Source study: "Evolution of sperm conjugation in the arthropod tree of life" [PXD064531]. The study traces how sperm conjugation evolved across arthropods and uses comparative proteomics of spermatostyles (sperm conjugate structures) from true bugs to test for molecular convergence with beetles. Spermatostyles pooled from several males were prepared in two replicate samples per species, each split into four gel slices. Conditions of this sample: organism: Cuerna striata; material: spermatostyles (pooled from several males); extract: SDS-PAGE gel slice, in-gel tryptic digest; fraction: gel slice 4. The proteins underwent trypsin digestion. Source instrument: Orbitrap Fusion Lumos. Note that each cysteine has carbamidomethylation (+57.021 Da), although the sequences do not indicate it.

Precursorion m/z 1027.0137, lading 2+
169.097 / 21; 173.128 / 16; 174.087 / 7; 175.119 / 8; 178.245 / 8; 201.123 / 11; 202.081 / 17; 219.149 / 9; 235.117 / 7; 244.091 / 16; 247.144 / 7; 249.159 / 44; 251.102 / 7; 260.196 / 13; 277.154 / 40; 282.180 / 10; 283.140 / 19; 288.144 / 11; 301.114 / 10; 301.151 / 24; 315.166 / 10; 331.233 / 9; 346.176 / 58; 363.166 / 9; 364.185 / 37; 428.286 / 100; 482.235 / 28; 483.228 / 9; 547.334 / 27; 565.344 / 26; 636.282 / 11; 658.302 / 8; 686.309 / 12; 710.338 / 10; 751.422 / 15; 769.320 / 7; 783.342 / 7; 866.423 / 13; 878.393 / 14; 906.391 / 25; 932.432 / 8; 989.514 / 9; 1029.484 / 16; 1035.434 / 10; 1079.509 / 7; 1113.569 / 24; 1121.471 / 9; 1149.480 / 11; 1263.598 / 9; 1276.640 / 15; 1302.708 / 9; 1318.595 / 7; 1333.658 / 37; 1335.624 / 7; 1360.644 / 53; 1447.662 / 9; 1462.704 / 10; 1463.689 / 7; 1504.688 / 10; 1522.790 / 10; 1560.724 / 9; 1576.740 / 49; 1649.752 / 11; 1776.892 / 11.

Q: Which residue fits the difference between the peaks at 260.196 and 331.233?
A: Difference 71.037, in line with alanine (A) (residue mass 71.037).

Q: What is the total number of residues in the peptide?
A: It contains 17 residues.

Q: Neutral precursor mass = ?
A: (m/z − 1.00728) × 2 = 2052.013 Da.

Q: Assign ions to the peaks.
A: 169.097 = PA internal | 173.128 = SI-CO internal | 201.123 = SI internal | 235.117 = HP internal | 244.091 = NE internal | 249.159 = a2 | 251.102 = YS internal | 260.196 = y2 | 277.154 = b2 | 282.180 = PAI internal | 301.114 = NEG internal | 315.166 = SIN internal | 331.233 = y3 | 346.176 = b3-H2O | 363.166 = SFQ internal | 364.185 = b3 | 428.286 = y4 | 565.344 = y5 | 751.422 = y6 | 1113.569 = y9 | 1276.640 = y10 | 1333.658 = y11 | 1462.704 = y12 | 1576.740 = y13

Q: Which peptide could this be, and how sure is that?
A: IYSINEGYSFQWHPAIK [very high]

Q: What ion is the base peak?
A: m/z 428.286 is y4: the last 4 residues (PAIK), charge 1+.

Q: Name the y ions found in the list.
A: y2, y3, y4, y5, y6, y9, y10, y11, y12 and y13.